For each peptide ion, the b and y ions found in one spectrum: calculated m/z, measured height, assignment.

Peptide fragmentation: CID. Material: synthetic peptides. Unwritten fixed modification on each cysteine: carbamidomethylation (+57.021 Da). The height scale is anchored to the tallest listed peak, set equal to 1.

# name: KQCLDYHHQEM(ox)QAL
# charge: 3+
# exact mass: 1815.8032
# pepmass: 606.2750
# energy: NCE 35
peak | ProductMz | Relative intensity | Ion
1 | 203.139 | 0.05 | y2+
2 | 478.233 | 0.03 | y4+
3 | 530.276 | 0.85 | b4+
4 | 541.745 | 0.15 | b8++
5 | 586.761 | 0.38 | y9++
6 | 645.302 | 0.43 | b5+
7 | 670.296 | 0.15 | b10++
8 | 735.334 | 0.10 | y6+
9 | 743.814 | 0.40 | b11++
10 | 780.832 | 0.05 | y12++
11 | 807.843 | 0.93 | b12++
12 | 808.366 | 1.00 | b6+
13 | 843.362 | 0.60 | b13++
$$$$

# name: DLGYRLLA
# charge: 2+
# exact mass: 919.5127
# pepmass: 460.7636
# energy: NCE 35
peak | ProductMz | Relative intensity | Ion
1 | 203.139 | 0.04 | y2+
2 | 229.118 | 0.35 | b2+
3 | 286.140 | 0.06 | b3+
4 | 316.223 | 0.02 | y3+
5 | 346.708 | 0.03 | y6++
6 | 359.698 | 0.02 | b6++
7 | 403.250 | 0.06 | y7++
8 | 416.240 | 0.55 | b7++
9 | 449.203 | 0.06 | b4+
10 | 472.324 | 0.13 | y4+
11 | 605.304 | 0.05 | b5+
12 | 635.388 | 0.09 | y5+
13 | 692.409 | 1.00 | y6+
14 | 718.388 | 0.09 | b6+
15 | 805.493 | 0.01 | y7+
16 | 831.472 | 0.11 | b7+
$$$$

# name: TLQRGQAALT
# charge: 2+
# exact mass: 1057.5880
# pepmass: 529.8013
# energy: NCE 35
peak | ProductMz | Relative intensity | Ion
1 | 215.139 | 0.02 | b2+
2 | 233.150 | 0.07 | y2+
3 | 375.224 | 0.02 | y4+
4 | 413.730 | 0.14 | b8++
5 | 422.735 | 0.04 | y8++
6 | 470.272 | 1.00 | b9++
7 | 499.299 | 0.04 | b4+
8 | 684.379 | 0.05 | b6+
9 | 755.416 | 0.07 | b7+
10 | 826.453 | 0.21 | b8+
11 | 844.464 | 0.05 | y8+
12 | 939.537 | 0.04 | b9+
$$$$

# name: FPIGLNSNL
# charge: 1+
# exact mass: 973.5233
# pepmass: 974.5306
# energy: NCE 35
peak | ProductMz | Relative intensity | Ion
1 | 333.177 | 0.03 | y3+
2 | 358.213 | 0.10 | b3+
3 | 415.234 | 0.19 | b4+
4 | 447.220 | 0.13 | y4+
5 | 528.318 | 0.65 | b5+
6 | 560.304 | 0.13 | y5+
7 | 617.325 | 0.51 | y6+
8 | 642.361 | 0.89 | b6+
9 | 729.393 | 0.60 | b7+
10 | 730.409 | 0.46 | y7+
11 | 827.462 | 1.00 | y8+
12 | 843.436 | 1.00 | b8+
$$$$